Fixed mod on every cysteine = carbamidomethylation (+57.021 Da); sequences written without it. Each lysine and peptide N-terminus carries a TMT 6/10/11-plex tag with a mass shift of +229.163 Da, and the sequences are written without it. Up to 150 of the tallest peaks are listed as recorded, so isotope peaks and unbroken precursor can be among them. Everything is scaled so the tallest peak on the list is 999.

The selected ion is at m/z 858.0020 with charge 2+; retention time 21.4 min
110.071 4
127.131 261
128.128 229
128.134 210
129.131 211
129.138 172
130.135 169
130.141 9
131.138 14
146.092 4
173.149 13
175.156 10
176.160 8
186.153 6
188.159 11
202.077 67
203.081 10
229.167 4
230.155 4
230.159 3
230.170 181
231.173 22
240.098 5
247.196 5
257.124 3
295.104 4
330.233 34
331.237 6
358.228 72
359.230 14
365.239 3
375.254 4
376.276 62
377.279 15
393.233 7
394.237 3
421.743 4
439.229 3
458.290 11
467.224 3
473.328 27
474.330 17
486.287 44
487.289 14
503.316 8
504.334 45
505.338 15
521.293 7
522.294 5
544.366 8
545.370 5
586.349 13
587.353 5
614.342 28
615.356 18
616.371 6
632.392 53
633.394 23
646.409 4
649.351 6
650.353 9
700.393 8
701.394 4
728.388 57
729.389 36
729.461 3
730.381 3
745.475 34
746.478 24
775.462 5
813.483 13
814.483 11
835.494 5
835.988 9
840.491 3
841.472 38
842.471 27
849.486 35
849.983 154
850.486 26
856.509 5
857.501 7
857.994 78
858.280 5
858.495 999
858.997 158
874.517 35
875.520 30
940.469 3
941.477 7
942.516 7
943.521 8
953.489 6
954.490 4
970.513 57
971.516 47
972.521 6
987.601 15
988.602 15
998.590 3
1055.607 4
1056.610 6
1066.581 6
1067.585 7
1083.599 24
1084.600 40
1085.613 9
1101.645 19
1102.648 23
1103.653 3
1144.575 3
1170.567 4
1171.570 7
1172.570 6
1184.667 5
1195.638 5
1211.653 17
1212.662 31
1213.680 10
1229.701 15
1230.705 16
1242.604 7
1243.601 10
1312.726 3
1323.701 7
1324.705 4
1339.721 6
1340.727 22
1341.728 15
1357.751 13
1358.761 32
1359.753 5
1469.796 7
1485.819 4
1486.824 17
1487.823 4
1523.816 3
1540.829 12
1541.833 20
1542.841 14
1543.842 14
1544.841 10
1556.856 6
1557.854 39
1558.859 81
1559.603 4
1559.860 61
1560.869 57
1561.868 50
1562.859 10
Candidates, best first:
#1 QQQNIEIQQK - 90%
Modified residues: only the fixed ones | Chemical formula: C68[13C]8H129N19[15N]2O23 | Monoisotopic mass: 1713.9779 Da | Precursor mass error: +6.7 ppm | Explained intensity: 54% | Backbone bonds with an ion: 9 of 9 | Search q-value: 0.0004
Annotation: 127.131 is tag reporter; 128.128 is tag reporter; 128.134 is tag reporter; 129.131 is tag reporter; 129.138 is tag reporter; 130.135 is tag reporter; 130.141 is tag reporter; 131.138 is tag reporter; 230.170 is tag ion; 231.173 is tag ion+i; 257.124 is internal QQ; 330.233 is a1; 331.237 is a1+i; 358.228 is b1; 359.230 is b1+i; 376.276 is y1; 377.279 is y1+i; 458.290 is a2; 486.287 is b2; 487.289 is b2+i; 504.334 is y2; 505.338 is y2+i; 586.349 is a3; 587.353 is a3+i; 614.342 is b3; 615.356 is y8²⁺; 632.392 is y3; 633.394 is y3+i; 700.393 is a4; 701.394 is a4+i; 728.388 is b4; 729.389 is b4+i; 745.475 is y4; 746.478 is y4+i; 841.472 is b5; 842.471 is b5+i; 849.486 is precursor-NH3²⁺; 857.994 is precursor²⁺; 874.517 is y5; 875.520 is y5+i; 942.516 is a6; 953.489 is b6-NH3; 954.490 is b6-NH3+i; 970.513 is b6; 971.516 is b6+i; 972.521 is b6+2i; 987.601 is y6; 988.602 is y6+i; 1055.607 is a7; 1066.581 is b7-NH3; 1067.585 is b7-NH3+i; 1083.599 is b7; 1101.645 is y7; 1102.648 is y7+i; 1103.653 is y7+2i; 1211.653 is b8; 1229.701 is y8; 1230.705 is y8+i; 1339.721 is b9; 1340.727 is y9-NH3; 1341.728 is y9-NH3+i; 1357.751 is y9

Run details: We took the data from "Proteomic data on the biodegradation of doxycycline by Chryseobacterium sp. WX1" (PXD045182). Taxonomy: Chryseobacterium sp. P567. The sample: strain: WX1; material: cells; time: 24 h; medium: doxycycline degradation medium. Digestion was done with trypsin. The spectra come from Orbitrap Exploris 480, and fragmentation was by HCD.